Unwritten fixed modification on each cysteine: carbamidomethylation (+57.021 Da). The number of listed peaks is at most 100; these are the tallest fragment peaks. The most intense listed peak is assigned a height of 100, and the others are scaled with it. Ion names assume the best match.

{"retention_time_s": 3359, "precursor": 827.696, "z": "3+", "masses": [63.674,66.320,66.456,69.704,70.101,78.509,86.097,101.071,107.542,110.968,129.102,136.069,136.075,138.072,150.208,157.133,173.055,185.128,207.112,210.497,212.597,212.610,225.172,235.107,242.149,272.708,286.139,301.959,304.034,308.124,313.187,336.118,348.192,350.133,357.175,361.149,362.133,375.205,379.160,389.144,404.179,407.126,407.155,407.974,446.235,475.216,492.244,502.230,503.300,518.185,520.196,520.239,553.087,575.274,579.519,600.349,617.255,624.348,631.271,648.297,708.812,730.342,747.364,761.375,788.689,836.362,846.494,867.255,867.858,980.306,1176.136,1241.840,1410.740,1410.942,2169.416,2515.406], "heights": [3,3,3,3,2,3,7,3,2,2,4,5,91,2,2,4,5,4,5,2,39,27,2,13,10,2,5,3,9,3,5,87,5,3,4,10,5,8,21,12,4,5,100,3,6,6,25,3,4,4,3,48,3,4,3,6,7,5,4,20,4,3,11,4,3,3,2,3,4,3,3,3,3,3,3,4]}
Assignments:
ion	m/z
y(4)	446.235
y(5)	575.274
y(7)	761.375
y(13)(2+)	708.812
y(16)(2+)	867.858
b(2)	173.055
b(3)	336.118
b(4)	407.155
b(5)	520.239
b(6)	648.297
b(7)	747.364
y(1)-18	129.102
b(4)-18	389.144
b(5)-18	502.230
b(6)-17	631.271
b(7)-17	730.342
a(3)	308.124
a(4)	379.160
a(5)	492.244
internal AL-28	157.133
internal AL	185.128
internal YA-28	207.112
internal YA	235.107
internal LQ	242.149
internal ALQ	313.187
internal YAL	348.192
internal DYA	350.133
immonium L/I	86.097
immonium Q	101.071
immonium Y	136.075
Rank 1: GDYALQVGM(ox)NVCHGSDSVENGQK [fairly confident]
Matched intensity: 69%
Source protein: Nucleoside diphosphate kinase (CNAG_02285, J9VM42)
Organism: Cryptococcus neoformans
Neutral mass: 2480.066 Da
Order not shown by the fragments: G1-D2, G8-N10, V11-D16, S17-V18, N20-K23

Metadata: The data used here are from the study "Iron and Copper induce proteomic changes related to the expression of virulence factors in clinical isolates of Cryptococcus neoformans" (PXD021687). The analysed material came from Cryptococcus neoformans VNI. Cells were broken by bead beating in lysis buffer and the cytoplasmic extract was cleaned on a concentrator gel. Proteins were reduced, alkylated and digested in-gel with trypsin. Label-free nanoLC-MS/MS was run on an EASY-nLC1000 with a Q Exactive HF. Experimental condition: strain: clinical isolate 2807 (VNI); material: cytoplasmic protein extract of yeast cells; medium: minimal medium. Digestion: trypsin. Recorded on Q Exactive HF.